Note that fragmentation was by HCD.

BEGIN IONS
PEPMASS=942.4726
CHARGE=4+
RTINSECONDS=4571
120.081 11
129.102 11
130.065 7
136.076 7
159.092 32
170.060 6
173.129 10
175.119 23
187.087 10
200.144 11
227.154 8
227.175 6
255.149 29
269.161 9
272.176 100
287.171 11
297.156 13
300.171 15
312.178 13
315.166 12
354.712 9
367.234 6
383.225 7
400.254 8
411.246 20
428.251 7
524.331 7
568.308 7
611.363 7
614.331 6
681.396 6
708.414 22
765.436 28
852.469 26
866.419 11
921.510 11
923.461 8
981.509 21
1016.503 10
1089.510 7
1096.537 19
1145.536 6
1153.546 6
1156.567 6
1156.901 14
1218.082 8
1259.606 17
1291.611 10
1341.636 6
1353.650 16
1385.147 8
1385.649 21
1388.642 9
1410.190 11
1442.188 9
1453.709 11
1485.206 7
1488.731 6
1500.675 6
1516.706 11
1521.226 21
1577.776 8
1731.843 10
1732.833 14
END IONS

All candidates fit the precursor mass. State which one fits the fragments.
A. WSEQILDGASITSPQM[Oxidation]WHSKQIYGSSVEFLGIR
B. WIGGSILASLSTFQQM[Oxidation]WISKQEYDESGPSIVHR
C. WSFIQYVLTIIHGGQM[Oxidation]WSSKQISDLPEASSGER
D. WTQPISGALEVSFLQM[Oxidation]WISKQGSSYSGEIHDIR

B - WIGGSILASLSTFQQM[Oxidation]WISKQEYDESGPSIVHR. Count the b and y ions that match: 3 for A, 25 for B, 3 for C and 1 for D.

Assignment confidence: 0.99
Peak assignments:
m/z 175.12: y1+
m/z 312.18: y2+
m/z 411.25: y3+
m/z 524.33: y4+
m/z 611.36: y5+
m/z 708.41: y6+
m/z 354.71: y6++
m/z 765.44: y7+
m/z 383.23: y7++
m/z 852.47: y8+
m/z 981.51: y9+
m/z 1096.54: y10+
m/z 1259.61: y11+
m/z 1388.64: y12+
m/z 1516.71: y13+
m/z 1731.84: y15+
m/z 866.42: y15++
m/z 1089.51: y18++
m/z 1153.55: y19++
m/z 1341.64: y22++
m/z 1385.15: y23++
m/z 1485.21: y25++
m/z 1156.57: y31+++
m/z 300.17: b2+
m/z 614.33: b6+
m/z 1521.23: b27-H2O++
m/z 272.18: a2+
m/z 227.18: internal IL
m/z 315.17: internal IGGS
m/z 120.08: imm(F)
m/z 136.08: imm(Y)
m/z 159.09: imm(W)
m/z 1156.90: y31+++ isotope
m/z 1385.65: y23++ isotope
m/z 1732.83: y15+ isotope